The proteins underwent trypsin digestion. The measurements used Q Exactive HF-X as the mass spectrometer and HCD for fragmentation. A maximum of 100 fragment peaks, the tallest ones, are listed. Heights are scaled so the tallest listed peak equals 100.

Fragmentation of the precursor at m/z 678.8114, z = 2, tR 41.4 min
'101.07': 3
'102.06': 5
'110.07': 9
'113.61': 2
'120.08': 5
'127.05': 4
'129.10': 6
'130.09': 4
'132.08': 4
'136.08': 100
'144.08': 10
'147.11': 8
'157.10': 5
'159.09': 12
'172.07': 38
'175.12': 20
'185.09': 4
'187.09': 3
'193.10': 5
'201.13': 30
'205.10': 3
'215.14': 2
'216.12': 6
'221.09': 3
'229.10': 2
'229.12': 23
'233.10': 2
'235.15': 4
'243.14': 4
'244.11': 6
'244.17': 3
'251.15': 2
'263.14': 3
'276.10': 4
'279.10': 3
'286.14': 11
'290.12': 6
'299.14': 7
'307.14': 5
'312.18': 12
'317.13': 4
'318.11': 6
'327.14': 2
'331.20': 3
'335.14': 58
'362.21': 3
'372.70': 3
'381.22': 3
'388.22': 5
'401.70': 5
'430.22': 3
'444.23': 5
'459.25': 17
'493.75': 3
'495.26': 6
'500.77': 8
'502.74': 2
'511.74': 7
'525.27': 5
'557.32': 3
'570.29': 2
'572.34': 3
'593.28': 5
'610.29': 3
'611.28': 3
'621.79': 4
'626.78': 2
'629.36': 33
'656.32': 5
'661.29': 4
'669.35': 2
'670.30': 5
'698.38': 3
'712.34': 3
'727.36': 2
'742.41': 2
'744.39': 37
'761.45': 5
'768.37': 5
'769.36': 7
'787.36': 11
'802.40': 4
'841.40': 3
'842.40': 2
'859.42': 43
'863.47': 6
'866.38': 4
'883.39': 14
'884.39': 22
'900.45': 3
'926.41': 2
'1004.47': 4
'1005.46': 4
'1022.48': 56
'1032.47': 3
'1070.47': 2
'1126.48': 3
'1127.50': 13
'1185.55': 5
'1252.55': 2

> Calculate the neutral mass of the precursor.
(m/z − 1.00728) × 2 = 1355.608 Da.

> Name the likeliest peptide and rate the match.
NGYYDN(+0.98)GIFHR
Conf.: 99%

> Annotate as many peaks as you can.
| m/z | ion |
|---|---|
| 110.07 | Imm-H |
| 120.08 | Imm-F |
| 136.08 | Imm-Y |
| 144.08 | a2 |
| 172.07 | b2 |
| 175.12 | y1 |
| 193.10 | internal-GY-CO |
| 221.09 | internal-GY |
| 279.10 | internal-YD |
| 286.14 | internal-N(+0.98)GI |
| 299.14 | internal-YY-CO |
| 307.14 | a3 |
| 312.18 | y2 |
| 317.13 | b3-H2O |
| 318.11 | b3-NH3 |
| 327.14 | internal-YY |
| 335.14 | b3 |
| 372.70 | y6++ |
| 430.22 | y7++ |
| 459.25 | y3 |
| 502.74 | y8-H2O++ |
| 511.74 | y8++ |
| 572.34 | y4 |
| 593.28 | y9++ |
| 621.79 | y10++ |
| 629.36 | y5 |
| 670.30 | prec-NH3++ |
| 727.36 | y6-NH3 |
| 744.39 | y6 |
| 841.40 | y7-H2O |
| 842.40 | y7-NH3 |
| 859.42 | y7 |
| 1004.47 | y8-H2O |
| 1005.46 | y8-NH3 |
| 1022.48 | y8 |
| 1185.55 | y9 |

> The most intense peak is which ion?
m/z 136.08 is labelled Imm-Y, which refers to the immonium ion of tyrosine.

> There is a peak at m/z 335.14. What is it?
The peak at m/z 335.14 is assigned to b3, which represents the first 3 residues (NGY), charge 1+.

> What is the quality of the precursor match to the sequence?
The m/z calculates to 678.8020, so the error is +13.8 ppm.